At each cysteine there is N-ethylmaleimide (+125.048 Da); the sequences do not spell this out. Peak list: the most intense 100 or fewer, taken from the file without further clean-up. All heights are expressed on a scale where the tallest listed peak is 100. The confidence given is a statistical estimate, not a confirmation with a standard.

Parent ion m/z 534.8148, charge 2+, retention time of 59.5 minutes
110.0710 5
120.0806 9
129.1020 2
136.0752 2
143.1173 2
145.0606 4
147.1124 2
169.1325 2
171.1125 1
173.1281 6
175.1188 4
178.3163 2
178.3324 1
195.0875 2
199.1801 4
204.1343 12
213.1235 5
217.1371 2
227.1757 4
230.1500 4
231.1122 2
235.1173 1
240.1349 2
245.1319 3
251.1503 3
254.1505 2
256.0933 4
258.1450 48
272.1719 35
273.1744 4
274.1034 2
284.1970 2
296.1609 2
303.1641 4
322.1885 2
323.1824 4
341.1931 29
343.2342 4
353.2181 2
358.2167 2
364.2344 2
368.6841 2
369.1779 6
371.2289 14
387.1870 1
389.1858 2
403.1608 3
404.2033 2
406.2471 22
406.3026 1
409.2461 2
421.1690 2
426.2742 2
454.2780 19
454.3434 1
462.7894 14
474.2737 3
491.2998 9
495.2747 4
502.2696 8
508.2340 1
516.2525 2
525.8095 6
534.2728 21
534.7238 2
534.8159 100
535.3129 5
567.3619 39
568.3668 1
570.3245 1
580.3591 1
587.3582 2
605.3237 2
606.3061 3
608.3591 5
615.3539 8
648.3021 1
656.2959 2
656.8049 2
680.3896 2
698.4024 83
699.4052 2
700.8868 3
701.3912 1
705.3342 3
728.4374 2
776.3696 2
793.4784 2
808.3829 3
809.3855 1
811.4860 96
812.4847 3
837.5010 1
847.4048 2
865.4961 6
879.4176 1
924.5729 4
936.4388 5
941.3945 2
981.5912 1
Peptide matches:
1. SGILMLIHGK, 0.99
Modified residues: none | Calculated mass: 1067.6161 Da | Intensity explained: 76% | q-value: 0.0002 | Precursor neutral mass: 1067.615 Da
Assignments: 534.8159 p^2, 811.4860 y7, 698.4024 y6, 258.1450 b3, 567.3619 y5, 341.1931 y3, 406.2471 y7^2, 454.2780 y4, 462.7894 y8^2, 371.2289 b4, 204.1343 y2, 491.2998 y9^2, 502.2696 b5, 615.3539 b6, 865.4961 b8, 525.8095 p-H2O^2, 110.0710 immonium H, 535.3129 p^2+i, 924.5729 y8, 343.2342 a4, 495.2747 MLIH internal, 199.1801 IL-CO internal, 227.1757 IL internal, 230.1500 a3, 145.0606 b2, 323.1824 y3-H2O, 245.1319 LM internal, 812.4847 y7+i, 474.2737 a5, 251.1503 IH internal, 728.4374 b7, 358.2167 ILM internal, 147.1124 y1, 129.1020 y1-H2O, 587.3582 a6, 699.4052 y6+i, 217.1371 LM-CO internal, 143.1173 GI-CO internal, 353.2181 b4-H2O, 364.2344 LIH internal, 240.1349 b3-H2O, 195.0875 HG internal, 284.1970 GIL internal, 171.1125 GI internal, 568.3668 y5+i, 837.5010 a8, 981.5912 y9

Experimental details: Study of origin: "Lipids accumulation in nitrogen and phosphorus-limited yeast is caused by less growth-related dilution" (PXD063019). The study covers Yarrowia lipolytica and Rhodotorula toruloides. Sample conditions: strain: IFO0880; material: cells; method: label-free data-dependent acquisition, Orbitrap Fusion Lumos. Enzyme used for proteolysis: trypsin. The experiment used HCD for fragmentation.